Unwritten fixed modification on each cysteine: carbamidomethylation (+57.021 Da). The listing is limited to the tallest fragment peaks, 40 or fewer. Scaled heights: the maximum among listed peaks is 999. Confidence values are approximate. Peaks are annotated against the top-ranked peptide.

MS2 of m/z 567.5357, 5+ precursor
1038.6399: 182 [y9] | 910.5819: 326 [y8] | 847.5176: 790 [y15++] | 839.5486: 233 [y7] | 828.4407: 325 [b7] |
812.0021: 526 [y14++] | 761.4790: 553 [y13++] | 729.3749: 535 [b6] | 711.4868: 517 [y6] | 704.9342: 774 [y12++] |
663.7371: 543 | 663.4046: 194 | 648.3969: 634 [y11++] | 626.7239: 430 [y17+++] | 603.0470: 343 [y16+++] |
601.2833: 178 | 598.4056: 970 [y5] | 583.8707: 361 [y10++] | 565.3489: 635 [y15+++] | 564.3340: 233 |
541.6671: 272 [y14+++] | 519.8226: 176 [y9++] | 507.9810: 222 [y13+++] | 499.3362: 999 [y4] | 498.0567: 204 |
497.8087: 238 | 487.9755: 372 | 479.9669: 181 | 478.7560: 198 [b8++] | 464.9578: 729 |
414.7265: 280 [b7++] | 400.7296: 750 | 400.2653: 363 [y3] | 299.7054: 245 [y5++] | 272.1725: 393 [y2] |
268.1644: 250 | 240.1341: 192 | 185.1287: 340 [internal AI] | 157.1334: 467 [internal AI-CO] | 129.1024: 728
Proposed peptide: VKKEDEVQAIATLIEKQAQIVVKPR
Confidence: 0.98
Modified residues: none
Molecular formula: C126H221N35O38
Theoretical neutral mass: 2832.6437 Da
Precursor mass error: -0.5 ppm
Bonds covered: 18 of 24
Source protein: Coiled-coil domain-containing protein 43 (CCDC43, Q96MW1)
Organism: Homo sapiens
Neutral mass: 2832.642 Da
Residues whose order the peaks leave open: V1-E6, P24-R25

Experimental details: Origin (species): Homo sapiens. For digestion, trypsin was used. Acquired with HCD fragmentation.